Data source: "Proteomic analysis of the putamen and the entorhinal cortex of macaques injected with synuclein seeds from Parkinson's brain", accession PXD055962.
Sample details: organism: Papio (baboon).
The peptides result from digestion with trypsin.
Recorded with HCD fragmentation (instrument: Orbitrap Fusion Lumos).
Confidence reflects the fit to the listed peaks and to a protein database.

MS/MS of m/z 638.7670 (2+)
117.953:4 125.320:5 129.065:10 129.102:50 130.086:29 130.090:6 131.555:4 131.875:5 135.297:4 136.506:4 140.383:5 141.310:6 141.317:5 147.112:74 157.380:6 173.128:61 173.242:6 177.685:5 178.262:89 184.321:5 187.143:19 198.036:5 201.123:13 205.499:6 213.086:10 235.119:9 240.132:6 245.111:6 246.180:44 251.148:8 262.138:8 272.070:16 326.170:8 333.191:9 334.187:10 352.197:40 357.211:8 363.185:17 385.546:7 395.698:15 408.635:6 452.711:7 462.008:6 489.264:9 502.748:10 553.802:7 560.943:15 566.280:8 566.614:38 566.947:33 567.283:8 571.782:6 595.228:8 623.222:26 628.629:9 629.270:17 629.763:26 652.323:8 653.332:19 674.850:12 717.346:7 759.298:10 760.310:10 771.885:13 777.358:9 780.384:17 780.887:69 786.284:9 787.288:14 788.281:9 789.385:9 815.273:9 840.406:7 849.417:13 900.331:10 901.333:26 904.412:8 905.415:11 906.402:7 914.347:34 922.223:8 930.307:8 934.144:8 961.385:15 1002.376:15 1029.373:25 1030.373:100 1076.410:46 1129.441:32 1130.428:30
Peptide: SIDSNPYDTDK and a sodium ion in place of a proton (+21.982 Da), position not fixed by the fragments, fairly confident
Protein: Vesicle-fusing ATPase (NSF, A0A2I3NC04) | Location: 118-128 | Neutral mass: 1275.519 Da
Peak labels:
y1-H2O	129.10
y1-NH3	130.09
y1	147.11
a2	173.13
b2	201.12
y2-NH3	245.11
y2	262.14
y3	363.19
precursor-H2O++	629.76
y6	760.31
b8	914.35
y8	961.39
y9	1076.41
b10	1130.43